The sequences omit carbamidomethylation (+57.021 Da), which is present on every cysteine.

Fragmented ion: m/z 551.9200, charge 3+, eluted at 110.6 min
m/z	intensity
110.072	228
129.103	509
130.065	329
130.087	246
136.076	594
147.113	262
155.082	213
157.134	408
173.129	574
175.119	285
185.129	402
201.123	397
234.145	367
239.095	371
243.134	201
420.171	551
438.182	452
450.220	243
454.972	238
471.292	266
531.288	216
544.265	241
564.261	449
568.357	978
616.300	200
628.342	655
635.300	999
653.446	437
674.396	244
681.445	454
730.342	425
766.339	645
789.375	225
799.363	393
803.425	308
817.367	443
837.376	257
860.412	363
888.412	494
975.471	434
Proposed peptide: RWSWGGSAMANSESK [high, 99%]
Mods: none | Theoretical neutral mass: 1652.7365 Da | Precursor error: +1.0 ppm | Share of listed intensity explained: 41% | Cleavages seen: 9 of 14 | Residues the ladder does not order: R1-W4, S12-E13
Explained peaks:
110.072	228	?
129.103	509	y1-H2O
130.065	329	?
130.087	246	y1-NH3
136.076	594	?
147.113	262	y1
155.082	213	?
157.134	408	?
173.129	574	?
175.119	285	?
185.129	402	?
201.123	397	?
234.145	367	y2
239.095	371	?
243.134	201	?
420.171	551	?
438.182	452	?
450.220	243	y4
454.972	238	?
471.292	266	?
531.288	216	?
544.265	241	?
564.261	449	y5
568.357	978	?
616.300	200	b4
628.342	655	?
635.300	999	y6
653.446	437	?
674.396	244	?
681.445	454	?
730.342	425	b6
766.339	645	y7
789.375	225	a7
799.363	393	b7-H2O
803.425	308	?
817.367	443	b7
837.376	257	y8
860.412	363	a8
888.412	494	b8
975.471	434	?

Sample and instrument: Source organism: Homo sapiens. Experimental condition: strain: HEK293T; material: cells; method: Q Exactive, data-dependent MS/MS. The protein sample was treated with trypsin for digestion. Note that fragmentation was by HCD.